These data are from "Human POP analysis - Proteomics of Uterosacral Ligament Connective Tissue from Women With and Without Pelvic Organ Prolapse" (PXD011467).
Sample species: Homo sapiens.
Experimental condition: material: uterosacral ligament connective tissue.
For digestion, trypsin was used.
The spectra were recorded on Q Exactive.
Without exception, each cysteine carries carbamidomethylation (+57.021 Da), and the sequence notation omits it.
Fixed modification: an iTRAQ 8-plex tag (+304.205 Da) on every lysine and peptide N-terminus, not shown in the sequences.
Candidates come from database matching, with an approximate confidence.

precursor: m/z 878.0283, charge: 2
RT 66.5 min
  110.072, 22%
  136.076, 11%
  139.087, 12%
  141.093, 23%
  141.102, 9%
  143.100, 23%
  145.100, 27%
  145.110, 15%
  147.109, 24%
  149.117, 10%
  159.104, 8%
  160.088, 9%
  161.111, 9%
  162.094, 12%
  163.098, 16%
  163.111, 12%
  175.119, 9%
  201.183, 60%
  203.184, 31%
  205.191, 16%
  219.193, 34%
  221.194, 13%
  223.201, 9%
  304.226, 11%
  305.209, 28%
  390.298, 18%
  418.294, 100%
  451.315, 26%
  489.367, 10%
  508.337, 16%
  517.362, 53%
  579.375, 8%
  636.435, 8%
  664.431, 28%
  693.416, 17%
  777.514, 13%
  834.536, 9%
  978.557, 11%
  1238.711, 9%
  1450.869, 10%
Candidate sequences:
#1 LVFLGLDNAGK - 0.99
Modifications: only the fixed ones; Elemental formula: C67[13C]14H135N19[15N]2O21; Monoisotopic mass: 1754.0552 Da; Precursor mass error: -7.5 ppm; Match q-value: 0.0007; Order not shown by the fragments: L6-D7
Identified fragments: y1 +K = 451.32, y2 +G = 508.34, y3 +A = 579.38, y4 +N = 693.42, y7 +GLD = 978.56, y9 +FL = 1238.71, b1 +L = 418.29, b2 +V = 517.36, b3 +F = 664.43, b4 +L = 777.51, b5 +G = 834.54, a1 = 390.30, a2 = 489.37, a3 = 636.44, cleaved tag = 305.21